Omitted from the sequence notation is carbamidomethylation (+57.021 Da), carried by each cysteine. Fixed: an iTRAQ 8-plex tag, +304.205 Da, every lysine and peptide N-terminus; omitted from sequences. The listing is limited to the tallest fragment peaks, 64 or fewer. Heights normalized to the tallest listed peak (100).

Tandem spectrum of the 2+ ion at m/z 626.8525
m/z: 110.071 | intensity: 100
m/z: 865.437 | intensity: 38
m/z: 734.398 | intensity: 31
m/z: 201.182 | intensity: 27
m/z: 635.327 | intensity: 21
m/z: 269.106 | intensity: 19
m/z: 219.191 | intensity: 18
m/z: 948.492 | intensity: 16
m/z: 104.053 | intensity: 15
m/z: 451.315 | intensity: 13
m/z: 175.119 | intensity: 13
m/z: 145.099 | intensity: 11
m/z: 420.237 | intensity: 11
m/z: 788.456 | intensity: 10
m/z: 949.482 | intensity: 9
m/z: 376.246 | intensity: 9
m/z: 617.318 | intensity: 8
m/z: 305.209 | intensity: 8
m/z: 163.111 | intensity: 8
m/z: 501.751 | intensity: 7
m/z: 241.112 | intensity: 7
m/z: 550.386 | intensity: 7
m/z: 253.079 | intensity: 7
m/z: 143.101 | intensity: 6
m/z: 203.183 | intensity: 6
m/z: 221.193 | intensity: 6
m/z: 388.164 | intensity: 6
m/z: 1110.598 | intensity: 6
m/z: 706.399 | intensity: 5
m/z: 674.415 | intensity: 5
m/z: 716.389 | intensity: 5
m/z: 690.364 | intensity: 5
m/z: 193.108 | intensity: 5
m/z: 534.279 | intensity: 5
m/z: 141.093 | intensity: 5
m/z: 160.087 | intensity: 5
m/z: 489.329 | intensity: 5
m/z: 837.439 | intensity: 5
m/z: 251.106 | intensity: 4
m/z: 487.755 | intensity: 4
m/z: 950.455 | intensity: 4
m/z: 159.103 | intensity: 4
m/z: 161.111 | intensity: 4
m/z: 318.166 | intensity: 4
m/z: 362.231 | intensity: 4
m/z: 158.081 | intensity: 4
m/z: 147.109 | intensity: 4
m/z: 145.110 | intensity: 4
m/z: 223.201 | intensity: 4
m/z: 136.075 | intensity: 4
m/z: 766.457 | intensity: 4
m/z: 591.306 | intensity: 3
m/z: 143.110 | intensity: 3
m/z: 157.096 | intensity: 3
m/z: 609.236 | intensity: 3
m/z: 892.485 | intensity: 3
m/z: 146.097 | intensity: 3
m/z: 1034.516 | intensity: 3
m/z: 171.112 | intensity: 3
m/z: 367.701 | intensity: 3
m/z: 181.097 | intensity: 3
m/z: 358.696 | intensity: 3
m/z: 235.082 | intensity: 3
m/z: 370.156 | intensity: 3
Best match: GCVSLAVSR
ID confidence: 0.30
Neutral mass: 1251.690 Da
Marked peaks:
y1: 175.119
b1: 362.231
b4-H2O: 690.364
b6: 892.485

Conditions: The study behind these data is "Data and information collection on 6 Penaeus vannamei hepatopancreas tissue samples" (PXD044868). Material from Penaeus vannamei was analysed. Experimental condition: material: hepatopancreas; treatment: white spot syndrome virus infection; time: 12 h post infection. Protein cleavage by trypsin. The spectra were recorded on Q Exactive HF.